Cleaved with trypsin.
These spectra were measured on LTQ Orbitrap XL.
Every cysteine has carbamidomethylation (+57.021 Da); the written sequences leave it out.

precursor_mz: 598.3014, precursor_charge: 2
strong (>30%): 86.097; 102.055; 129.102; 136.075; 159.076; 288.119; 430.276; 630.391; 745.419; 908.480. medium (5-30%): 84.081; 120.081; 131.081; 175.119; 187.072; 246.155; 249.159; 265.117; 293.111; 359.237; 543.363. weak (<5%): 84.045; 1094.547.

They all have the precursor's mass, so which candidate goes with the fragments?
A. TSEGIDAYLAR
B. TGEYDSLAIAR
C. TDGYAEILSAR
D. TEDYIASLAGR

The answer is B. For the b and y ions, the match counts are 4 for A, 11 for B, 3 for C and 2 for D.

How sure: 0.99
Annotated peaks: 175.12 y1 | 246.16 y2 | 359.24 y3 | 430.28 y4 | 543.36 y5 | 630.39 y6 | 745.42 y7 | 908.48 y8 | 1094.55 y10 | 159.08 b2 | 288.12 b3 | 131.08 a2 | 187.07 int(GE) | 265.12 int(EY-CO) | 293.11 int(EY) | 84.05 imm(E-H2O) | 86.10 imm(L/I) | 102.06 imm(E) | 136.08 imm(Y)